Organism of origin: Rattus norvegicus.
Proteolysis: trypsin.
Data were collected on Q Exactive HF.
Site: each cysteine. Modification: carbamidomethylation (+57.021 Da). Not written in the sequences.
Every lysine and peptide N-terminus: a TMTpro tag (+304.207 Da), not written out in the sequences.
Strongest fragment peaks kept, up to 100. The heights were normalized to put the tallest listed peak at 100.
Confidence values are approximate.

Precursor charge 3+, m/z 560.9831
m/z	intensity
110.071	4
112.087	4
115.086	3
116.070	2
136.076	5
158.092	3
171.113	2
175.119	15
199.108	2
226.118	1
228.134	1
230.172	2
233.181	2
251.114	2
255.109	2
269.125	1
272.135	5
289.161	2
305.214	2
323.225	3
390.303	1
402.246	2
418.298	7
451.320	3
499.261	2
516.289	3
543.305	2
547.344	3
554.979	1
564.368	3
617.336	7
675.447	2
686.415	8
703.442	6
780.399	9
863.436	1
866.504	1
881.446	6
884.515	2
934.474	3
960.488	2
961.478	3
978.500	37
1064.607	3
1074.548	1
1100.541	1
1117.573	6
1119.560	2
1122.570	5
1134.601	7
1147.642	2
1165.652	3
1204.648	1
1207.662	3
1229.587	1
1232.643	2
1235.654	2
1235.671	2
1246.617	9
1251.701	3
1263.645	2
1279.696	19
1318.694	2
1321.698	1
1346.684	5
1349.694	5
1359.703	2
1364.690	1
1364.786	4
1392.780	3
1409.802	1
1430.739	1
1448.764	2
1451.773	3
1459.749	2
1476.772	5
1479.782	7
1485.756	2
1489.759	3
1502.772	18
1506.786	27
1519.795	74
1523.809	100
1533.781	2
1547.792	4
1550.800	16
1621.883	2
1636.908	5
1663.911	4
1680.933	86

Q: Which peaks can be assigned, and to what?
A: y1 at 175.119 | y2 at 289.161 | y3 at 402.246 | y4 at 516.289 | y5 at 617.336 | y6 at 780.399 | y7 at 881.446 | y8 at 978.500 | y9 at 1134.601 | y10 at 1263.645 | b1 at 418.298 | b2 at 547.344 | b3 at 703.442 | b6 at 1064.607 | b7 at 1165.652 | b8 at 1279.696 | b9 at 1392.780 | y1-NH3 at 158.092 | y2-NH3 at 272.135 | y4-NH3 at 499.261 | y7-H2O at 863.436 | y8-H2O at 960.488 | y8-NH3 at 961.478 | y9-NH3 at 1117.573 | y10-NH3 at 1246.617 | b3-NH3 at 686.415 | b5-NH3 at 884.515 | b7-H2O at 1147.642 | a1 at 390.303 | a3 at 675.447 | a8 at 1251.701 | a9 at 1364.786 | p-H2O 3+ at 554.979 | p at 1680.933 | imm R-NH3 at 112.087 | imm Y at 136.076 | intact tag at 305.214

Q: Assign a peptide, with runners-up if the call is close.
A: IERPTYTNLNR, probability 0.99

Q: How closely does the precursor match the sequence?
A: Error in ppm: -0.3 (calculated m/z 560.9833).